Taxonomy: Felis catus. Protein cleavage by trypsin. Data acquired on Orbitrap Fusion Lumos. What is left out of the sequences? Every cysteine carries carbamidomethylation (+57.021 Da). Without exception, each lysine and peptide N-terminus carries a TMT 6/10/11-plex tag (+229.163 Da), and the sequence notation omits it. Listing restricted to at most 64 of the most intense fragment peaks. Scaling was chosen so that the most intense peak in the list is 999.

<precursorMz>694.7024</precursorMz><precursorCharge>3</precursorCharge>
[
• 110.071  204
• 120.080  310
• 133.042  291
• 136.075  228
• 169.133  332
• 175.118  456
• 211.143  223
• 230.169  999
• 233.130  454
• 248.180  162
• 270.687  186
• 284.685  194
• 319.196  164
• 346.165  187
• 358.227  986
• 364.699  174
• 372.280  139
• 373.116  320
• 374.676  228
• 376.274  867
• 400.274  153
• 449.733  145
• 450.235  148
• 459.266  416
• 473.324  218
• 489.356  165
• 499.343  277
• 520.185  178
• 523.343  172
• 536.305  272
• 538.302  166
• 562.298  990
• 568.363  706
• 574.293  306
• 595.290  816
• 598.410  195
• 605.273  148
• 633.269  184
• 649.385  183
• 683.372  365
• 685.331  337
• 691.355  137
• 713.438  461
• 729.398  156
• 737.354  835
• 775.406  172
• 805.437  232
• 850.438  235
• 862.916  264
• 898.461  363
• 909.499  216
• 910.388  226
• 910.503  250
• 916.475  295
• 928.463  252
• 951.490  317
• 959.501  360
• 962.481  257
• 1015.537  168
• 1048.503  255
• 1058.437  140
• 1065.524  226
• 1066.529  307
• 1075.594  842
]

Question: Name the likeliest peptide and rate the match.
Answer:
  GLVVDMDGFEEERK (confidence 99%)

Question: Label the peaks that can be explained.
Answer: F immonium (120.080); tag ion (230.169); a2 (372.280); y1 (376.274); b2 (400.274); b3 (499.343); y7++ (562.298); b4 (598.410); y9++ (685.331); b5 (713.438); y13++ (898.461); b7 (959.501)
Likely co-fragmented peptide: QPLCTSVNTIYDNAVR (3+), giving y1 (175.118); y4 (459.266); b3 (568.363); y5 (574.293); y6 (737.354); y7 (850.438); b6 (916.475); y8 (951.490); b7 (1015.537); y9 (1065.524)